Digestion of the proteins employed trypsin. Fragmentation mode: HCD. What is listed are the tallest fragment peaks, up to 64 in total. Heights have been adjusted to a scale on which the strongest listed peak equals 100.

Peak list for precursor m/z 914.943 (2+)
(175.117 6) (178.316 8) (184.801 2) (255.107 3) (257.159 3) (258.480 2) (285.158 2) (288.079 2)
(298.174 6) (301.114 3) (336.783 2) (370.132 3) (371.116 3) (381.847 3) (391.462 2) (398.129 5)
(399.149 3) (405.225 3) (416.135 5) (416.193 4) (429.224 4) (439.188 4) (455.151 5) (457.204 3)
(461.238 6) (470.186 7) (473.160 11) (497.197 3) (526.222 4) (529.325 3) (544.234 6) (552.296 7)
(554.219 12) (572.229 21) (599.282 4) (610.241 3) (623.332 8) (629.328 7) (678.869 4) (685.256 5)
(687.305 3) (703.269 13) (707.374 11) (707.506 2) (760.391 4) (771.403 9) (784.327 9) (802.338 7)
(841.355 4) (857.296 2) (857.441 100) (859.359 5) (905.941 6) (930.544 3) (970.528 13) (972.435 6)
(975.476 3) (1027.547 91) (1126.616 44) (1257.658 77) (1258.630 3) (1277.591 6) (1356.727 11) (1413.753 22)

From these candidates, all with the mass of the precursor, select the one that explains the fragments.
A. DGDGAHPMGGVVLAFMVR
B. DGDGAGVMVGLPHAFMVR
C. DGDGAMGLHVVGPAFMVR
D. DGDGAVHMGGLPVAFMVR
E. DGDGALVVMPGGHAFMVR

Answer: B
Per candidate, the matched b and y ions number 11 for A, 25 for B, 11 for C, 11 for D and 12 for E.

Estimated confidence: 99%
Fragment assignments:
ion	m/z
y1 +R	175.117
y3 +MV	405.225
y4 +F	552.296
y5 +A	623.332
y6 +H	760.391
y7 +P	857.441
y8 +L	970.528
y9 +G	1027.547
y10 +V	1126.616
y11 +M	1257.658
y11++	629.328
y12 +V	1356.727
y12++	678.869
y13 +G	1413.753
y13++	707.374
y15++ +GA	771.403
b3 +DGD	288.079
b5 +GA	416.135
b6 +G	473.160
b7 +V	572.229
b8 +M	703.269
b9 +V	802.338
b10 +G	859.359
b11 +L	972.435
b14 +PHA	1277.591
y2-NH3	257.159
b5-H2O	398.129
b6-H2O	455.151
b7-H2O	554.219
b8-H2O	685.256
b9-H2O	784.327
b10-H2O	841.355
a7	544.234
precursor-H2O++	905.941
internal GAGV	285.158
internal GDGA	301.114